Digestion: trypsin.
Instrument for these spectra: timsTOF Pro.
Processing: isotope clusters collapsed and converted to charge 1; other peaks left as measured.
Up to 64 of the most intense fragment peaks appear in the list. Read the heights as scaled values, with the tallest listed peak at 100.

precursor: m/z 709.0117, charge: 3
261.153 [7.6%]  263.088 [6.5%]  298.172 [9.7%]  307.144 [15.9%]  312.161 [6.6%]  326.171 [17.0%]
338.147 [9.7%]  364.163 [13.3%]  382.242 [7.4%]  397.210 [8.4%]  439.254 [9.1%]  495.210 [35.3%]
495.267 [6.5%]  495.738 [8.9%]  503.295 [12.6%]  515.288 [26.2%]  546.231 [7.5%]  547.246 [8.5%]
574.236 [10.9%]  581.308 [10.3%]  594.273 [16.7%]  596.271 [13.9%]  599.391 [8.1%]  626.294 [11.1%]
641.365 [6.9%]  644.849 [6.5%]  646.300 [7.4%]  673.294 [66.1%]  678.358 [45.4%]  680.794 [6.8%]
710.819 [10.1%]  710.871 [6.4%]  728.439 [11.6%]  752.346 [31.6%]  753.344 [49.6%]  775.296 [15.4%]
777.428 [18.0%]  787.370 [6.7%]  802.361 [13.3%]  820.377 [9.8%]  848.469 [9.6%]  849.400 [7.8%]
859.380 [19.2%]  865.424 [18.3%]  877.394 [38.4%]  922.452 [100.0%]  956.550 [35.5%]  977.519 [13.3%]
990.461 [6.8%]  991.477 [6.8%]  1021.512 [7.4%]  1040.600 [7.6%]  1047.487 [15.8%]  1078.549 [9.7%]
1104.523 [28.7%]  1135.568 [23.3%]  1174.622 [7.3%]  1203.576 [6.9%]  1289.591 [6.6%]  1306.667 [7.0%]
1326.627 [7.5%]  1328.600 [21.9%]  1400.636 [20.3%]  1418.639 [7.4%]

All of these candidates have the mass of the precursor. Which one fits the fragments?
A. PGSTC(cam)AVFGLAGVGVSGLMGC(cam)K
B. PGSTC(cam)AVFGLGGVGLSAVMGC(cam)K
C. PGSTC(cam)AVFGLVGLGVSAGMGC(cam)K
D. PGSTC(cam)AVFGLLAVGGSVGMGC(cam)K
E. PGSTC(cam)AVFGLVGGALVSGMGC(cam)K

Best fit: B

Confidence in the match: very strong, 99%
Fragment annotation:
y2 +C(cam)K	307.144
y3 +G	364.163
y4 +M	495.210
y5 +V	594.273
y7 +SA	752.346
y8 +L	865.424
y9 +G	922.452
y10 +V	1021.512
y11 +G	1078.549
y12 +G	1135.568
b6	574.236
b7 +V	673.294
b8 +F	820.377
b9 +G	877.394
b10 +L	990.461
b11 +G	1047.487
b12 +G	1104.523
b13 +V	1203.576
b8-H2O	802.361
b9-H2O	859.380
a9	849.400